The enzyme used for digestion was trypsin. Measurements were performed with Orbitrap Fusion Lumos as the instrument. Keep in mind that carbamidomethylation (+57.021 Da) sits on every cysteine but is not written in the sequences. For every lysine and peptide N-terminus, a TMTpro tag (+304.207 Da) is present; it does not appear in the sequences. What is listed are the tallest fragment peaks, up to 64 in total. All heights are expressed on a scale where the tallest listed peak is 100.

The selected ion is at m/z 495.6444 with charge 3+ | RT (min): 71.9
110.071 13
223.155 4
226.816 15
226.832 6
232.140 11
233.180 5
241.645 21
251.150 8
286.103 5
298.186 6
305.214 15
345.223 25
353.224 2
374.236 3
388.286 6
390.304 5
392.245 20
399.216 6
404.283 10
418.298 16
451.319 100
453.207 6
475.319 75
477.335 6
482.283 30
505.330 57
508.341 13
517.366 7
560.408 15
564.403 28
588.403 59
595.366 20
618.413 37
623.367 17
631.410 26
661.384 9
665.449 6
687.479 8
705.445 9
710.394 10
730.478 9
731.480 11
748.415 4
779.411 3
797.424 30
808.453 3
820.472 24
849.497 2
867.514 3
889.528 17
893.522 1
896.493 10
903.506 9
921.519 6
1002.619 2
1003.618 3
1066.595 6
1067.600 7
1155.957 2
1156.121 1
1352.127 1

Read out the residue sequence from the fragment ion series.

The precursor appears at m/z 495.6444 with charge 3+; its neutral mass is 1483.911 Da.

y ladder from the C-terminus, baseline water + proton = 19.018:
y1 451.319: +432.301 = K(+304.21)
y2 564.403: +113.084 = L/I
y3 665.449: +101.046 = T
y5 867.514: +202.065 = tentatively A + M, or D + S, order unknown
Gap from the last y ion to MH+: 617.40 = unidentified residues

b series, read from the N-terminus, beginning at a proton (1.007):
b1 392.245: +391.238 = S with the terminal +304.21
b2 505.330: +113.085 = L/I
b3 618.413: +113.083 = L/I
b4 705.445: +87.032 = S
b5 820.472: +115.027 = D
b6 921.519: +101.047 = T
Interval from the last b ion to the full peptide (MH+ less H2O): 545.39 = tentatively K(+304.21) + L/I, order unknown

The peptide that matches is SLLSDTLK, with a calculated mass of 1483.911 Da. The masses do not tell L from I, so that choice is not read from the ladders.

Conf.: secure
Peak assignments: 305.214 = tag ion | 392.245 = b1 | 451.319 = y1 | 477.335 = a2 | 482.283 = y6-NH3 2+ | 505.330 = b2 | 564.403 = y2 | 618.413 = b3 | 665.449 = y3 | 705.445 = b4 | 820.472 = b5 | 849.497 = y5-H2O | 867.514 = y5 | 893.522 = a6 | 903.506 = b6-H2O | 921.519 = b6
Likely co-fragmented peptide: IGIVSDIHIGR, charge 3, m/z 495.30; its peaks: 232.140 = y2 | 345.223 = y3 | 475.319 = b2 | 588.403 = b3 | 595.366 = y5 | 710.394 = y6 | 797.424 = y7 | 889.528 = b6 | 896.493 = y8 | 1002.619 = b7 | 1066.595 = y10